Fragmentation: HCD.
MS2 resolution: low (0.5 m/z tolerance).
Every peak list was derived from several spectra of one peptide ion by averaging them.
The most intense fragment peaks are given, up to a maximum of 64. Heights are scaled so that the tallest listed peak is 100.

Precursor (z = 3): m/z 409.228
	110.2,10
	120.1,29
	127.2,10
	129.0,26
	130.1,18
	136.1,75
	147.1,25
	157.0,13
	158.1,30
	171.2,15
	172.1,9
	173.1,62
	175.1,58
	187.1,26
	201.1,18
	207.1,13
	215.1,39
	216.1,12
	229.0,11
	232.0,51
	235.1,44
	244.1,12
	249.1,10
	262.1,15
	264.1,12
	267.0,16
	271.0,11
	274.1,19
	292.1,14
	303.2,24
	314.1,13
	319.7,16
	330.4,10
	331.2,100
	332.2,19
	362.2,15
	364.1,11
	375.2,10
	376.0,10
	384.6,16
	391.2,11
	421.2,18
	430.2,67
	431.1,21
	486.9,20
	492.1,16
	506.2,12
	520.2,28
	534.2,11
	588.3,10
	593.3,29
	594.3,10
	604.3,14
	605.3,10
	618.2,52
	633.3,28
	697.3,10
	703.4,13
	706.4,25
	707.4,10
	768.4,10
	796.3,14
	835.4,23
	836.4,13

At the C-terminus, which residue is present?
Arginine, i.e. R.

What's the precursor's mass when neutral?
Evaluating 3 × (m/z − 1.00728) gives 1224.662 Da.

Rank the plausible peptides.
1) VGPHEIYVVGR (prob. 0.99)

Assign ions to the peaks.
129.0 a2+
136.1 immonium Y
157.0 b2+
158.1 y1-NH3+
175.1 y1+
215.1 y2-NH3+
232.0 y2+
314.1 y3-NH3+
331.2 y3+
391.2 b4+
430.2 y4+
431.1 y4+ 13C
486.9 y8++
520.2 b5+
593.3 y5+
594.3 y5+ 13C
633.3 b6+
706.4 y6+
707.4 y6+ 13C
796.3 b7+
835.4 y7+
836.4 y7+ 13C

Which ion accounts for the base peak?
m/z 331.2 is due to y3+, that is, the last 3 residues (VGR), charge 1+.

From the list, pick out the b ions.
b2, b4, b5, b6 and b7.